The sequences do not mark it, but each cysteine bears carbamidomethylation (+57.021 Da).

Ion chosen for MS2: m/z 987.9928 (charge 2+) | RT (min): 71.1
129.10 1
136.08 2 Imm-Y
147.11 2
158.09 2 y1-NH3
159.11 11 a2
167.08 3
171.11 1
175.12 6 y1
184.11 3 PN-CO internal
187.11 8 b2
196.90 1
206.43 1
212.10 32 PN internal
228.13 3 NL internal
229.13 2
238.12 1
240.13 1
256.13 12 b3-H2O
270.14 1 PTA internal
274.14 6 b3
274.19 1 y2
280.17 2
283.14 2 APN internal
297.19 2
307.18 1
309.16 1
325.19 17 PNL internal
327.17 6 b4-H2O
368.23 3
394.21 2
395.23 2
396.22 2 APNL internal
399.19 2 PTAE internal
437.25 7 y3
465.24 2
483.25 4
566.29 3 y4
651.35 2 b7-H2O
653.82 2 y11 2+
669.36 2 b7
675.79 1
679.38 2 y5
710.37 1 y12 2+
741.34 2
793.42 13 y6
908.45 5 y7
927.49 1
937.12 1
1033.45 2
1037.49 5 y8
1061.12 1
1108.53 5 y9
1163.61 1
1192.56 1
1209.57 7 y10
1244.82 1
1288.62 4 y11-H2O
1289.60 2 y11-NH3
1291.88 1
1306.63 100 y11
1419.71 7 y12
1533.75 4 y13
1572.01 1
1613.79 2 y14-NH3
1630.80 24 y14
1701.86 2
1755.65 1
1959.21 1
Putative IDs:
1. SVSAPNLPTAEDNLEYVR (99%)
Elemental formula: C85H135N23O31 | Calculated monoisotopic mass: 1973.9694 Da | Mass error: +0.8 ppm | Explained intensity: 86% | Backbone bonds with an ion: 16 of 17 | Protein match: Crk-like protein (CRKL, P46109) | Taxon: Homo sapiens

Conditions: The origin of the sample is Homo sapiens. Tandem mass spectra were obtained by HCD.